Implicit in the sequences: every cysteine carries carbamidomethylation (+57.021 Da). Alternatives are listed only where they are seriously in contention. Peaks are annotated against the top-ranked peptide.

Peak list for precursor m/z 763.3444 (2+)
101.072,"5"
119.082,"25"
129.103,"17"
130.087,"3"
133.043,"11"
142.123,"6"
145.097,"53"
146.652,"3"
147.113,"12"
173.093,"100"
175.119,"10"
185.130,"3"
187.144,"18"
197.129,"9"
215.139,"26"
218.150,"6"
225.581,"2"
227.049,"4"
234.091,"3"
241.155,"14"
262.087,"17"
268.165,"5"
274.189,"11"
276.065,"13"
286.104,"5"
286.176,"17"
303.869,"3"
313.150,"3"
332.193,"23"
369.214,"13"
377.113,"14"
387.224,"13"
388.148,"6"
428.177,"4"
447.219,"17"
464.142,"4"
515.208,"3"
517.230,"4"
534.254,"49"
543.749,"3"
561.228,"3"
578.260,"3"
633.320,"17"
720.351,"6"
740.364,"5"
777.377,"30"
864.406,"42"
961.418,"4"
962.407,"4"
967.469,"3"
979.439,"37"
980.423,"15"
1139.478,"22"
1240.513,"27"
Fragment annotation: 147.11 y1 +K, 218.15 y2 +A, 332.19 y3 +N, 447.22 y4 +D, 534.25 y5 +S, 633.32 y6 +V, 720.35 y7 +S, 777.38 y8 +G, 864.41 y9 +S, 979.44 y10 +D, 1240.51 y12 +TC, 173.09 b2 +TA, 286.18 b3 +I, 387.22 b4 +T, 129.10 y1-H2O, 130.09 y1-NH3, 517.23 y5-NH3, 961.42 y10-H2O, 962.41 y10-NH3, 561.23 y11-H2O 2+, 268.17 b3-H2O, 369.21 b4-H2O, 145.10 a2, 185.13 int. AI, 187.14 int. IT-CO, 197.13 int. IT-H2O, 215.14 int. IT, 234.09 int. TC-CO, 262.09 int. TC, 276.07 int. CD, 377.11 int. TCD, 388.15 int. SDNA, 464.14 int. TCDS, 133.04 imm C(cam)
Peptide call: TAITCDSGSVSDNAK [0.99]
Elemental formula: C59H100N18O27S
Intensity explained: 81%
Cleavages seen: 13 of 14
Protein match: Presequence protease, mitochondrial (cym-1, Q7S7C0)
Position in protein: 777-791
Order not fixed by the main ion series: T1-A2

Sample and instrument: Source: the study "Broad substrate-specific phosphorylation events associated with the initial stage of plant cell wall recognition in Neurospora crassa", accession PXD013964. The biological source of the sample is Neurospora crassa. Conditions of this sample: strain: FGSC 2489; genotype: wild type; medium: Vogel's salts, pre-grown on 2% sucrose; treatment: cellobiose; dose: 0.5%; time: 2 minute. The peptides result from digestion with trypsin. Spectra from Q Exactive.